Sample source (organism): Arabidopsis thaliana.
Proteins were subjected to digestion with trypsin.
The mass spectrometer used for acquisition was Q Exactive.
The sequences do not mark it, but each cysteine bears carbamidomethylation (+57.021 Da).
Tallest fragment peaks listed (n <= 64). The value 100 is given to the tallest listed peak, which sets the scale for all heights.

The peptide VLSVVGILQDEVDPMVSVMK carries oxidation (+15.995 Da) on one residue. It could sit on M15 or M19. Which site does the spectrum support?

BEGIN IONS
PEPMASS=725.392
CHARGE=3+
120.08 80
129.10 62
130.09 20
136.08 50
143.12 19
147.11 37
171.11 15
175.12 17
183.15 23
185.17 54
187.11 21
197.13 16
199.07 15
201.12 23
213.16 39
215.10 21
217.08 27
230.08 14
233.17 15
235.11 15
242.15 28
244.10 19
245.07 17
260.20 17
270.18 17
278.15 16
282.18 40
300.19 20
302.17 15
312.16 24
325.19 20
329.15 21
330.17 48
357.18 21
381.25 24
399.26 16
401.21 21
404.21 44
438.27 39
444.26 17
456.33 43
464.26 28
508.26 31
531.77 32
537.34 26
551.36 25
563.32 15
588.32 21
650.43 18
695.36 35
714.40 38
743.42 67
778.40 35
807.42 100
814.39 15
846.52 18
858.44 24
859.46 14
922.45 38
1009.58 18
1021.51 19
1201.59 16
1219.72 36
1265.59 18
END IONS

With the modification on M15 there is a fit to y2 at 278.15, y4 at 464.26 and y5 at 563.32; with it on M19 there is not. The location is M15: VLSVVGILQDEVDPM(ox)VSVMK.

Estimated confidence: very high
Labelled peaks:
807.42 → y7
743.42 → y7-CH4SO
129.10 → y1-H2O
185.17 → a2
404.21 → y7++
282.18 → b3-H2O
213.16 → b2
922.45 → y8
147.11 → y1
464.26 → y4
537.34 → b6-H2O
312.16 → internal VDP
858.44 → y8-CH4SO
381.25 → b4-H2O
357.18 → internal LQD
130.09 → y1-NH3
300.19 → b3
1021.51 → y9
650.43 → b7-H2O
1265.59 → y11
270.18 → internal VGI
278.15 → y2
1201.59 → y11-CH4SO
399.26 → b4
563.32 → y5